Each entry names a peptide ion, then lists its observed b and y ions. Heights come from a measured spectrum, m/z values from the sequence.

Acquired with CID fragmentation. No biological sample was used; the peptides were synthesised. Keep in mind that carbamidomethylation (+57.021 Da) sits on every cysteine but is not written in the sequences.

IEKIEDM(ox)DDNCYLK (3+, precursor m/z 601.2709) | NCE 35
(212.134,0.1) <y3++>
(242.660,0.6) <b4++>
(243.134,9.3) <b2>
(260.197,2.8) <y2>
(292.149,0.2) <y4++>
(307.181,0.1) <b5++>
(349.171,0.7) <y5++>
(364.695,1.1) <b6++>
(371.229,2.1) <b3>
(406.684,4.0) <y6++>
(423.260,3.9) <y3>
(464.197,2.2) <y7++>
(484.313,2.6) <b4>
(537.715,4.1) <y8++>
(553.240,7.9) <b9++>
(583.291,7.3) <y4>
(595.229,0.1) <y9++>
(610.261,1.0) <b10++>
(613.356,4.6) <b5>
(659.750,1.7) <y10++>
(690.276,1.7) <b11++>
(697.334,11.9) <y5>
(716.292,5.6) <y11++>
(728.383,3.8) <b6>
(771.808,14.3) <b12++>
(780.339,100.0) <y12++>
(812.361,11.1) <y6>
(828.350,6.4) <b13++>
(844.861,70.8) <y13++>
(875.418,1.2) <b7>
(927.388,12.3) <y7>
(990.445,0.9) <b8>
(1074.423,3.1) <y8>
(1105.472,0.6) <b9>
(1189.450,0.6) <y9>
(1219.515,0.2) <b10>
(1318.493,0.3) <y10>
(1379.545,0.1) <b11>
(1431.577,0.3) <y11>
(1542.609,0.3) <b12>

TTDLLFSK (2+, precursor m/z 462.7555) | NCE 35
(147.113,0.9) <y1>
(203.103,24.7) <b2>
(234.145,3.7) <y2>
(304.194,0.2) <y5++>
(318.130,5.0) <b3>
(361.708,0.6) <y6++>
(381.213,13.0) <y3>
(412.232,1.3) <y7++>
(431.214,8.9) <b4>
(494.297,11.0) <y4>
(544.298,6.3) <b5>
(607.381,9.1) <y5>
(691.366,3.1) <b6>
(722.408,100.0) <y6>
(778.398,1.9) <b7>
(823.456,5.3) <y7>

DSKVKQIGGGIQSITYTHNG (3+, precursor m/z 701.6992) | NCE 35
(203.066,0.6) <b2>
(296.130,1.1) <y5++>
(327.141,11.9) <y3>
(331.161,2.8) <b3>
(400.237,3.4) <b7++>
(403.196,2.5) <y7++>
(428.189,10.1) <y4>
(430.230,9.6) <b4>
(457.259,6.6) <b9++>
(510.741,11.2) <y9++>
(542.311,16.8) <b11++>
(558.325,8.1) <b5>
(567.283,3.9) <y10++>
(591.252,23.2) <y5>
(595.794,5.0) <y11++>
(606.341,27.1) <b12++>
(624.304,6.3) <y12++>
(649.857,14.4) <b13++>
(652.815,7.2) <y13++>
(686.383,8.1) <b6>
(692.300,100.0) <y6>
(706.399,1.7) <b14++>
(709.357,0.4) <y14++>
(756.923,10.7) <b15++>
(773.386,5.2) <y15++>
(799.467,9.8) <b7>
(805.384,17.4) <y7>
(837.434,12.8) <y16++>
(838.454,8.0) <b16++>
(856.489,3.6) <b8>
(886.968,8.1) <y17++>
(888.978,5.6) <b17++>
(892.416,41.2) <y8>
(913.510,4.8) <b9>
(957.508,17.2) <b18++>
(970.532,7.2) <b10>
(994.532,3.0) <y19++>
(1014.529,1.9) <b19++>
(1020.474,17.9) <y9>
(1083.616,13.6) <b11>
(1133.559,1.4) <y10>
(1190.580,1.1) <y11>
(1211.674,1.4) <b12>
(1247.601,1.2) <y12>
(1298.706,0.7) <b13>
(1304.623,1.7) <y13>
(1417.707,0.1) <y14>

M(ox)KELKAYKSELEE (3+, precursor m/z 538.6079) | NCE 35
(276.138,5.1) <b2>
(277.103,3.7) <y2>
(323.683,6.0) <b5++>
(359.202,4.3) <b6++>
(390.187,1.3) <y3>
(405.180,15.1) <b3>
(440.733,5.8) <b7++>
(449.214,0.6) <y7++>
(484.732,2.4) <y8++>
(504.781,7.1) <b8++>
(518.264,9.0) <b4>
(519.230,2.7) <y4>
(548.297,1.5) <b9++>
(548.780,1.5) <y9++>
(605.322,28.1) <y10++>
(606.262,3.7) <y5>
(612.818,11.1) <b10++>
(646.359,10.7) <b5>
(669.360,55.8) <b11++>
(669.843,55.8) <y11++>
(717.396,3.0) <b6>
(733.882,97.6) <b12++>
(733.891,97.6) <y12++>
(734.357,100.0) <y6>
(880.460,4.9) <b7>
(897.420,5.5) <y7>
(968.457,7.7) <y8>
(1008.555,0.8) <b8>
(1095.587,0.1) <b9>
(1096.552,0.2) <y9>
(1209.636,0.4) <y10>
(1224.629,0.1) <b10>
(1337.713,0.1) <b11>
(1338.679,0.5) <y11>

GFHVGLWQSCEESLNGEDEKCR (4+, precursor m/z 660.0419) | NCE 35
(198.101,0.4) <y4+++>
(205.097,1.2) <b2>
(221.116,1.3) <b4++>
(236.443,0.7) <y5+++>
(279.457,0.3) <y6+++>
(296.647,0.3) <y4++>
(298.464,1.2) <y7+++>
(306.169,1.7) <b6++>
(335.150,0.4) <y2>
(336.479,1.6) <y8+++>
(342.156,2.1) <b3>
(354.161,1.7) <y5++>
(374.173,4.3) <y9+++>
(399.208,11.8) <b7++>
(403.184,3.1) <y10+++>
(441.224,5.6) <b4>
(447.193,4.0) <y7++>
(463.238,17.4) <b8++>
(463.245,17.4) <y3>
(498.246,7.7) <b5>
(504.214,11.6) <y8++>
(506.754,14.3) <b9++>
(542.556,9.0) <y13+++>
(560.756,7.6) <y9++>
(571.567,30.4) <y14+++>
(586.769,17.6) <b10++>
(592.287,6.7) <y4>
(604.272,30.3) <y10++>
(611.330,16.6) <b6>
(614.253,30.8) <y15+++>
(651.290,100.0) <b11++>
(668.794,8.4) <y11++>
(676.279,13.5) <y16+++>
(707.314,4.8) <y5>
(715.812,11.1) <b12++>
(733.315,54.8) <y12++>
(759.328,8.5) <b13++>
(766.004,6.7) <y19+++>
(768.339,7.9) <b20+++>
(797.409,18.1) <b7>
(811.690,8.1) <y20+++>
(813.330,45.4) <y13++>
(815.870,10.5) <b14++>
(821.683,5.3) <b21+++>
(836.357,3.1) <y6>
(856.846,70.7) <y14++>
(860.713,7.5) <y21+++>
(893.378,2.9) <y7>
(920.875,6.6) <y15++>
(925.468,9.2) <b8>
(1007.421,4.2) <y8>
(1012.500,1.2) <b9>
(1013.915,4.4) <y16++>
(1023.437,0.6) <b18++>
(1070.457,1.1) <y17++>
(1152.005,1.2) <b20++>
(1172.531,6.7) <b10>
(1301.573,0.7) <b11>
(1336.580,0.4) <y11>

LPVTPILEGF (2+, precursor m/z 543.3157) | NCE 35
(166.086,25.7) <y1>
(211.144,1.8) <b2>
(223.108,49.7) <y2>
(310.213,8.8) <b3>
(352.150,17.4) <y3>
(411.260,30.3) <b4>
(465.234,26.1) <y4>
(508.313,2.8) <b5>
(578.318,0.5) <y5>
(621.397,29.8) <b6>
(675.371,22.1) <y6>
(734.481,47.1) <b7>
(776.419,10.5) <y7>
(863.524,100.0) <b8>
(875.487,0.3) <y8>
(920.545,37.0) <b9>
(972.540,1.8) <y9>

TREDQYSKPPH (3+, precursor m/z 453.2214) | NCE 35
(156.077,53.7) <y1>
(175.595,1.3) <y3++>
(194.103,0.3) <b3++>
(239.642,2.9) <y4++>
(251.616,4.7) <b4++>
(253.130,6.8) <y2>
(258.156,5.4) <b2>
(283.158,14.0) <y5++>
(315.646,11.7) <b5++>
(350.182,99.7) <y3>
(364.690,22.2) <y6++>
(387.199,6.6) <b3>
(397.177,13.5) <b6++>
(428.719,29.3) <y7++>
(440.693,19.0) <b7++>
(478.277,27.7) <y4>
(486.233,4.3) <y8++>
(502.226,100.0) <b4>
(550.754,8.6) <y9++>
(553.267,17.3) <b9++>
(565.309,69.7) <y5>
(601.794,63.3) <b10++>
(628.805,0.5) <y10++>
(630.284,76.9) <b5>
(728.373,19.9) <y6>
(793.348,24.4) <b6>
(880.380,25.0) <b7>
(1008.474,3.8) <b8>
(1105.527,0.1) <b9>

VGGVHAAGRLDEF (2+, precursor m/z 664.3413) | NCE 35
(214.119,3.6) <b3>
(295.129,2.2) <y2>
(313.187,3.6) <b4>
(325.174,0.6) <b8++>
(403.225,4.5) <b9++>
(404.203,1.4) <y7++>
(410.156,2.3) <y3>
(450.246,26.6) <b5>
(459.767,5.1) <b10++>
(508.251,100.0) <y9++>
(517.281,82.3) <b11++>
(521.283,26.9) <b6>
(523.240,3.6) <y4>
(557.786,5.9) <y10++>
(581.802,75.0) <b12++>
(586.296,15.6) <y11++>
(592.320,16.4) <b7>
(614.807,28.6) <y12++>
(649.342,2.7) <b8>
(679.341,3.0) <y5>
(736.362,32.8) <y6>
(805.443,5.3) <b9>
(807.400,70.2) <y7>
(878.437,82.0) <y8>
(918.527,4.1) <b10>
(1015.496,39.4) <y9>
(1033.554,6.8) <b11>
(1114.564,0.4) <y10>
(1162.596,2.9) <b12>
(1171.585,0.9) <y11>
(1228.607,0.7) <y12>

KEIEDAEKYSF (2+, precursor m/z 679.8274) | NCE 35
(253.118,26.7) <y2>
(258.145,13.5) <b2>
(308.153,1.0) <b5++>
(343.671,3.0) <b6++>
(371.229,21.9) <b3>
(372.682,3.0) <y6++>
(416.182,16.3) <y3>
(430.195,1.0) <y7++>
(472.240,5.1) <b8++>
(500.271,20.7) <b4>
(544.277,94.1) <y4>
(551.259,2.7) <y9++>
(553.772,80.1) <b9++>
(597.288,84.2) <b10++>
(615.298,63.3) <b5>
(673.319,3.2) <y5>
(686.336,12.7) <b6>
(744.356,53.9) <y6>
(815.378,74.0) <b7>
(859.383,39.4) <y7>
(943.473,100.0) <b8>
(988.426,27.5) <y8>
(1101.510,47.1) <y9>
(1106.536,23.9) <b9>
(1193.568,6.5) <b10>
(1230.552,46.8) <y10>

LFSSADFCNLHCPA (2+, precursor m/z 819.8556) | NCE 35
(261.160,6.3) <b2>
(347.138,20.7) <y3>
(348.192,10.9) <b3>
(435.224,2.7) <b4>
(436.181,2.6) <y7++>
(484.197,34.8) <y4>
(506.261,10.4) <b5>
(509.715,2.4) <y8++>
(567.229,11.6) <y9++>
(597.281,19.6) <y5>
(602.747,5.7) <y10++>
(621.288,16.9) <b6>
(646.263,12.1) <y11++>
(689.779,79.2) <y12++>
(711.324,34.8) <y6>
(726.805,20.4) <b12++>
(763.314,24.5) <y13++>
(768.356,23.2) <b7>
(775.332,15.3) <b13++>
(871.355,53.4) <y7>
(928.387,8.7) <b8>
(1018.423,70.7) <y8>
(1042.430,7.4) <b9>
(1133.450,100.0) <y9>
(1155.514,27.5) <b10>
(1204.487,32.0) <y10>
(1291.519,23.4) <y11>
(1292.573,35.0) <b11>
(1378.551,28.6) <y12>
(1452.604,28.0) <b12>

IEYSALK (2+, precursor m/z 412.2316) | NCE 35
(147.113,0.9) <y1>
(243.134,37.4) <b2>
(260.197,0.7) <y2>
(291.168,0.2) <y5++>
(331.234,0.9) <y3>
(406.197,1.1) <b3>
(418.266,2.9) <y4>
(493.229,0.4) <b4>
(564.266,0.6) <b5>
(581.329,100.0) <y5>
(677.350,1.1) <b6>
(710.372,18.3) <y6>

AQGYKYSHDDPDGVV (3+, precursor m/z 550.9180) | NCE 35
(200.103,1.4) <b2>
(217.155,1.6) <y2>
(257.124,0.7) <b3>
(274.176,0.7) <y3>
(356.177,0.2) <b6++>
(389.203,0.6) <y4>
(420.188,0.8) <b4>
(427.188,1.4) <y8++>
(468.222,1.0) <b8++>
(470.704,0.7) <y9++>
(486.256,4.3) <y5>
(525.736,1.1) <b9++>
(583.249,5.5) <b10++>
(601.283,0.2) <y6>
(616.283,0.6) <y11++>
(689.289,8.9) <b12++>
(697.815,0.7) <y12++>
(711.346,0.3) <b6>
(716.310,0.6) <y7>
(717.800,100.0) <b13++>
(726.326,12.0) <y13++>
(790.355,0.2) <y14++>
(798.378,0.4) <b7>
(853.369,0.6) <y8>
(935.437,0.1) <b8>
(940.401,0.1) <y9>
(1050.464,0.1) <b9>
(1103.464,0.1) <y10>
(1165.491,0.4) <b10>

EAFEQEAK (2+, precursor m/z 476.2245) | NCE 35
(147.113,21.8) <y1>
(201.087,10.8) <b2>
(218.150,66.7) <y2>
(238.129,0.3) <y4++>
(347.193,100.0) <y3>
(348.155,13.0) <b3>
(376.185,98.5) <y6++>
(411.703,8.4) <y7++>
(604.294,89.3) <y5>
(605.257,26.0) <b5>
(734.299,6.0) <b6>
(751.362,41.9) <y6>
(805.336,7.7) <b7>
(822.399,1.0) <y7>

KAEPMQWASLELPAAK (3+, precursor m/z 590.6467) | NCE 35
(193.624,0.7) <y4++>
(200.139,1.0) <b2>
(218.150,1.6) <y2>
(279.141,1.0) <b5++>
(289.187,0.7) <y3>
(329.182,12.7) <b3>
(343.171,1.8) <b6++>
(371.229,12.3) <y7++>
(386.240,59.8) <y4>
(414.745,14.7) <y8++>
(426.235,2.3) <b4>
(436.210,9.4) <b7++>
(450.263,4.9) <y9++>
(471.729,73.0) <b8++>
(499.324,39.7) <y5>
(515.245,29.5) <b9++>
(543.303,14.7) <y10++>
(557.275,20.4) <b5>
(571.787,84.4) <b10++>
(607.332,0.7) <y11++>
(628.366,100.0) <y6>
(636.308,64.9) <b11++>
(685.334,21.8) <b6>
(692.850,99.6) <b12++>
(721.379,9.6) <y13++>
(741.376,25.8) <b13++>
(741.451,25.8) <y7>
(776.895,7.1) <b14++>
(785.900,1.5) <y14++>
(812.414,34.6) <b15++>
(821.419,1.1) <y15++>
(828.483,60.7) <y8>
(871.413,14.5) <b7>
(899.520,6.2) <y9>
(942.450,12.4) <b8>
(1029.482,5.6) <b9>
(1085.599,2.4) <y10>
(1142.566,1.3) <b10>
(1271.609,0.9) <b11>